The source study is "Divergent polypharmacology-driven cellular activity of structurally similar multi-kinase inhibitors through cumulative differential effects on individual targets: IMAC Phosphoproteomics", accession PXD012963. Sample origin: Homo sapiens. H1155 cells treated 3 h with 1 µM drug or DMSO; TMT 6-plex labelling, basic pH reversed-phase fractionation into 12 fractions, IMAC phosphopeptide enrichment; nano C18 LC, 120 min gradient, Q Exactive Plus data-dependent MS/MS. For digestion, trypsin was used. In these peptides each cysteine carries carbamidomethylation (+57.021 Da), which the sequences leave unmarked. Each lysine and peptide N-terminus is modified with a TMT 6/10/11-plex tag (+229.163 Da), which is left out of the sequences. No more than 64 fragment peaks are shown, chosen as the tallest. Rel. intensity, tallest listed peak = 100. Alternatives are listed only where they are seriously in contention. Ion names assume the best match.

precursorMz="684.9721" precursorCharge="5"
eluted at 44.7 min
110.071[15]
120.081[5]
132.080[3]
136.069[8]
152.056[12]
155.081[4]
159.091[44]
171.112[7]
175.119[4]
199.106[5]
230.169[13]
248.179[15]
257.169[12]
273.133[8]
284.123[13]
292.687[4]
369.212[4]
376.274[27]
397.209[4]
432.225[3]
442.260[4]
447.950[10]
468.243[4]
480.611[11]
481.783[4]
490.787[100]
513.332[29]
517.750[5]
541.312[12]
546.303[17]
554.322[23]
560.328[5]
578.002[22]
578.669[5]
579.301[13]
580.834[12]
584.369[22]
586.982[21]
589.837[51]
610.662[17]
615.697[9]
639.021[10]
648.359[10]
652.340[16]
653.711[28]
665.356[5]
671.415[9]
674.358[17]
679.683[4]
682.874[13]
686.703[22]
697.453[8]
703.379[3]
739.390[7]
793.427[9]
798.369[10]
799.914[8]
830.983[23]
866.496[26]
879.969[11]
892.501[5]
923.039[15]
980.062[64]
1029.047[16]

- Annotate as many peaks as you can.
  376.274  y1+
513.332  y2+
257.169  y2++
584.369  y3+
292.687  y3++
697.453  y4+
442.260  y6++
490.787  y7++
541.312  y8++
589.837  y9++
682.874  y10++
480.611  b7+++
879.969  b10++
586.982  b10+++
610.662  b11+++
648.359  b12+++
1029.047  b13++
866.496  y6-NH3+
481.783  y7-H2O++
580.834  y9-H2O++
674.358  y10-NH3++
793.427  b3-H2O+
830.983  b10-H3PO4++
923.039  b12-H3PO4++
980.062  b13-H3PO4++
155.081  int. PG
171.112  int. PT-CO
199.106  int. PT
284.123  int. PGE
397.209  int. PGEI
468.243  int. PGEIA
110.071  Imm-H
120.081  Imm-F
159.091  Imm-W
230.169  cleaved tag

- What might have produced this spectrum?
  KGS[Phospho]KVGDFGDAINWPTPGEIAHK (confidence 0.99)

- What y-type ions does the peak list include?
  y1, y2, y3, y4, y6, y7, y8, y9 and y10.

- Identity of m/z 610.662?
  The ion observed at m/z 610.662 is b11+++. It represents the first 11 residues (KGSKVGDFGDA), charge 3+.

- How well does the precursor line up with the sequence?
  The error is -5.1 ppm relative to the theoretical m/z of 684.9756.

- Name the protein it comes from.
  La-related protein 1 (LARP1, Q6PKG0), residues 163 to 185.